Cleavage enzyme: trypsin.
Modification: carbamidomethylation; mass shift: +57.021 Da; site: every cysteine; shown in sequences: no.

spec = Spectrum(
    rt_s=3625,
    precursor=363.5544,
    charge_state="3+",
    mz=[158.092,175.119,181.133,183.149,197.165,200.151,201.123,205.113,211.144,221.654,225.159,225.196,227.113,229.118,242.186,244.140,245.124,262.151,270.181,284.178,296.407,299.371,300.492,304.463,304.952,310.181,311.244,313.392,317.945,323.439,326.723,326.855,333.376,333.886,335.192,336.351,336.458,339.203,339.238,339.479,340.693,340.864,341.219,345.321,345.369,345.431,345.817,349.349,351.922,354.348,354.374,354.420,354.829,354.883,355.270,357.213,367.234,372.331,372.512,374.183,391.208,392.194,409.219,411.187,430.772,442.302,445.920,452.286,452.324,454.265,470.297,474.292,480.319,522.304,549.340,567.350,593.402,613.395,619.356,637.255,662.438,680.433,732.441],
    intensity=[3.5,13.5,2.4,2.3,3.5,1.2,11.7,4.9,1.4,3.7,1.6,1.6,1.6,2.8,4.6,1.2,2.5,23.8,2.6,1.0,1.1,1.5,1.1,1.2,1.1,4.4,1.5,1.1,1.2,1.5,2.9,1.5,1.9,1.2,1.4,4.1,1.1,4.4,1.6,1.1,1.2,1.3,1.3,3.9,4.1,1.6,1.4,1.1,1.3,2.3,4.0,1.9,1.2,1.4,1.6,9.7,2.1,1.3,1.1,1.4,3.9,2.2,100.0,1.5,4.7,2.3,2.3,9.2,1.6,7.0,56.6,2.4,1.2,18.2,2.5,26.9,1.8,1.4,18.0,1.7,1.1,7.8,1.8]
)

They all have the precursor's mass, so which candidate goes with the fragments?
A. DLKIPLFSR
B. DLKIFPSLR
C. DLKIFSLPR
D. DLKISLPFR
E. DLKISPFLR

Chosen: A (DLKIPLFSR). Matched b and y fragment ions: 15 for A, 8 for B, 8 for C, 8 for D and 8 for E.

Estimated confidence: 0.99
Assigned peaks: 175.12 -> y1+, 262.15 -> y2+, 409.22 -> y3+, 205.11 -> y3++, 522.30 -> y4+, 619.36 -> y5+, 310.18 -> y5++, 732.44 -> y6+, 430.77 -> y7++, 229.12 -> b2+, 357.21 -> b3+, 470.30 -> b4+, 567.35 -> b5+, 284.18 -> b5++, 680.43 -> b6+, 158.09 -> y1-NH3+, 244.14 -> y2-H2O+, 245.12 -> y2-NH3+, 391.21 -> y3-H2O+, 392.19 -> y3-NH3+, 339.20 -> b3-H2O+, 452.29 -> b4-H2O+, 549.34 -> b5-H2O+, 201.12 -> a2+, 442.30 -> a4+, 183.15 -> int(IP-CO), 211.14 -> int(IP), 242.19 -> int(LK), 339.24 -> int(KIP), 355.27 -> int(LKI), 452.32 -> int(LKIP)